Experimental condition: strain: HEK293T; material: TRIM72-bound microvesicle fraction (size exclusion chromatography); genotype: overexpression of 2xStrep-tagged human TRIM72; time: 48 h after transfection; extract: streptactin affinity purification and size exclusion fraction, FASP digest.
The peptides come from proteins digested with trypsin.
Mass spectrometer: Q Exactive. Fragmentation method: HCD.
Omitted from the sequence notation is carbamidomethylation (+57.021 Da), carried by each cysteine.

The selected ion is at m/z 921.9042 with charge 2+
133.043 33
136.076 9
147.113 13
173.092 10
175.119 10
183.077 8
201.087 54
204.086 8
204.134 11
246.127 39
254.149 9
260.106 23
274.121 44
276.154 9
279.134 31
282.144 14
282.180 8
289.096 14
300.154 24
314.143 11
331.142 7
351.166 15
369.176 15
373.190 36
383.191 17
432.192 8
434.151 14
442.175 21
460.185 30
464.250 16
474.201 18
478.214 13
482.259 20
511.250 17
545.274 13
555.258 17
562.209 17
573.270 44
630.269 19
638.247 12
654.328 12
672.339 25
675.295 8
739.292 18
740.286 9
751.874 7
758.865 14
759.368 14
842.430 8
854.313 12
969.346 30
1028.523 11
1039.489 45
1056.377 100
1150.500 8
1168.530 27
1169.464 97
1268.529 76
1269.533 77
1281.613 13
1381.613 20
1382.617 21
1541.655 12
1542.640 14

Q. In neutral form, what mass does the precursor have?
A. Multiplying (m/z − 1.00728) by 2 gives a neutral mass of 1841.794 Da.

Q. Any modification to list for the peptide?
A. No, there is none to report.

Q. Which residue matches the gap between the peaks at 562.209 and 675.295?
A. A difference of 113.086 is observed; it matches leucine or isoleucine (L/I), residue mass 113.084.

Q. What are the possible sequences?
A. CLCQIEPCSAISGYGK - high

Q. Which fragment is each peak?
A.
a1	133.043
Y immonium	136.076
y1	147.113
y2	204.134
a2	246.127
b2	274.121
y8-NH3 2+	383.191
CSAI internal	432.192
b3	434.151
y5	511.250
b4	562.209
b5	675.295
y10	1039.489
y11	1168.530
y12	1281.613
Probably mixed in: EAVCIVLSDDTCSDEK (2+), giving b2 201.087, y2 276.154, b3 300.154, b4 460.185, y4 478.214, b5 573.270, y5 638.247, b6 672.339, y6 739.292, y7 854.313, y8 969.346, y9 1056.377, y10 1169.464, y11 1268.529, y12 1381.613